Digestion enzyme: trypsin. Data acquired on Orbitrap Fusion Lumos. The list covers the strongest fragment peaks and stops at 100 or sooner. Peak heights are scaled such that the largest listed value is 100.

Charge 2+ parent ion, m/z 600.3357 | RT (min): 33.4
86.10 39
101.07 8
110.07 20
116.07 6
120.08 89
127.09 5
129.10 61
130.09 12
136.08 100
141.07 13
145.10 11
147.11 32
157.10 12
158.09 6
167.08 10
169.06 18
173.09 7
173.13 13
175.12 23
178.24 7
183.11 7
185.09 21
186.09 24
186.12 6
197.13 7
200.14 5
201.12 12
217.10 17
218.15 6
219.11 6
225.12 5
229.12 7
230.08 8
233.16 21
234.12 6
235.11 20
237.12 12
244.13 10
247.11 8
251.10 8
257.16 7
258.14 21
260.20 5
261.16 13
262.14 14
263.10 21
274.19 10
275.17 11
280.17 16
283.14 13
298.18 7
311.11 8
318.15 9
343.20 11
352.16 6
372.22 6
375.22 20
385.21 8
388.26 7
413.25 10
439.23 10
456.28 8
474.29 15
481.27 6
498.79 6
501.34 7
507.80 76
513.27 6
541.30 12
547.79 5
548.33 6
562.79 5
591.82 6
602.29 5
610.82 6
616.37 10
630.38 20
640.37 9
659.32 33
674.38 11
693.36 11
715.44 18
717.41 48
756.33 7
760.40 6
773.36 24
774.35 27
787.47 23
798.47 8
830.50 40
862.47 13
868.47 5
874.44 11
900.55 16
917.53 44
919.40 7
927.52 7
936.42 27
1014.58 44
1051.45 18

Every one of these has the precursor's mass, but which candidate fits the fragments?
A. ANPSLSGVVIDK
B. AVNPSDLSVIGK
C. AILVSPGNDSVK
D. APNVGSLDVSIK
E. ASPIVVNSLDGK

Which one? A, ANPSLSGVVIDK.

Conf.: 99%
Fragment annotation: {"y10 2+": 507.80, "y1-H2O": 129.10, "y7": 717.41, "y10": 1014.58, "y9": 917.53, "y8": 830.50, "Imm-L/I": 86.10, "y1": 147.11, "b2": 186.09, "int(LSG)": 258.14, "y3": 375.22, "y6": 630.38, "b2-NH3": 169.06, "int(PSL-H2O)": 280.17, "y4": 474.29, "y2": 262.14, "b3": 283.14, "y1-NH3": 130.09, "int(PSLSGV)": 541.30, "int(SGVV)": 343.20, "y2-H2O": 244.13, "y4-H2O": 456.28, "int(PSLS)": 385.21, "int(PSL)": 298.18, "a2": 158.09, "y10-H2O 2+": 498.79, "precursor-NH3 2+": 591.82, "b4-H2O": 352.16}
Probable second peptide in the scan: FDYNGYTYR, 2+, precursor 599.76. Ions: y1 175.12, b2 263.10, y3 439.23, y4 602.29, y5 659.32, y6 773.36, y7 936.42, y8 1051.45